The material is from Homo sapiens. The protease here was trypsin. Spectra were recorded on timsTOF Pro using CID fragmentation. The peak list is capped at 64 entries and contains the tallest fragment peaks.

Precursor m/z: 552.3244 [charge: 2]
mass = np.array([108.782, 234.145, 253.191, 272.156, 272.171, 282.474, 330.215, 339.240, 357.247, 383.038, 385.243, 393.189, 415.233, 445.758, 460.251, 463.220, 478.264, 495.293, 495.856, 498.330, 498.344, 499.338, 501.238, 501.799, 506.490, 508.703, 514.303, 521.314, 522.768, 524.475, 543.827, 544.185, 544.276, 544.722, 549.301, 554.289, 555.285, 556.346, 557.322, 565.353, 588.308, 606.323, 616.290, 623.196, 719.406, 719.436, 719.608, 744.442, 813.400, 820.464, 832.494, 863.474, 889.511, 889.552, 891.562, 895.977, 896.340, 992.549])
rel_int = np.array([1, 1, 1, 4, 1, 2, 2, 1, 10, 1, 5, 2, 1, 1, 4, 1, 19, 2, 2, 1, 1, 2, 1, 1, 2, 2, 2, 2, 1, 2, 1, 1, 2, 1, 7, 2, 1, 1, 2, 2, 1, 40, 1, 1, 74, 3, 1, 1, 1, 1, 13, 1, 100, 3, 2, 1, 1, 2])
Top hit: TIGIIGAPFSK
Probability: 99%
Calculated monoisotopic mass: 1102.6386 Da | Cleavages seen: 8 of 10 | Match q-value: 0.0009 | Source protein: Arginase-1 (ARG1, P05089) | Observed mass: 1102.634 Da
Fragment assignments: y2+ 234.145; b3+ 272.156; a4+ 357.247; b4+ 385.243; y4-H2O+ 460.251; y4+ 478.264; b5+ 498.330; y10++ 501.799; y5+ 549.301; y6-H2O+ 588.308; y6+ 606.323; y7+ 719.406; y8+ 832.494; y9+ 889.511